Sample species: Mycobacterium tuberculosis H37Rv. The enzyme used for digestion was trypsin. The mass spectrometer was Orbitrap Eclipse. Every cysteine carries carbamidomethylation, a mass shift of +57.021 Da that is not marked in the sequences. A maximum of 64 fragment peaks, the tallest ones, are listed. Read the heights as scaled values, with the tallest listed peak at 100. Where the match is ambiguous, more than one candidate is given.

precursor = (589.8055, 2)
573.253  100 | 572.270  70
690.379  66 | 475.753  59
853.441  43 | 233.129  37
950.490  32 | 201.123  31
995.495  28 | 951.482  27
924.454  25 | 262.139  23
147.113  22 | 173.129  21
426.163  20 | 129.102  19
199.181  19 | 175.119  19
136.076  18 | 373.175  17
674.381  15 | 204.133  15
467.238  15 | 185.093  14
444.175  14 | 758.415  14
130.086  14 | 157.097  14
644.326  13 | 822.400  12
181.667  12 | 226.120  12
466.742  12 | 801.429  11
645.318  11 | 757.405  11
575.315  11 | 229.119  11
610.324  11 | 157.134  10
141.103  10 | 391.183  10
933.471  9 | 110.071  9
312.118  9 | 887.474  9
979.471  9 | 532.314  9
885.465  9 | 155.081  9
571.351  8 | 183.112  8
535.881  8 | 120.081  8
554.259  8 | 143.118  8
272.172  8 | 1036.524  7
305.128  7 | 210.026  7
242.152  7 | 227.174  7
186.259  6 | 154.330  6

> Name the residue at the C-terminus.
K (lysine).

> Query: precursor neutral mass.
The value is 1177.596 Da, the product of (m/z − 1.00728) and 2.

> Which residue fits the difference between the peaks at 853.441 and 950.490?
Taking the difference yields 97.049, in agreement with proline (P), residue mass 97.053.

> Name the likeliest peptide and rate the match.
IDPYSANTLGK
Assignment confidence: very strong

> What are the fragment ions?
129.102 → y1-H2O
130.086 → y1-NH3
136.076 → immonium Y
147.113 → y1
201.123 → a2
204.133 → y2
229.119 → b2
466.742 → y9-H2O(2+)
467.238 → y9-NH3(2+)
475.753 → y9(2+)
532.314 → y5
690.379 → y7
853.441 → y8
933.471 → y9-NH3
950.490 → y9

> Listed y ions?
y1, y2, y5, y7, y8 and y9.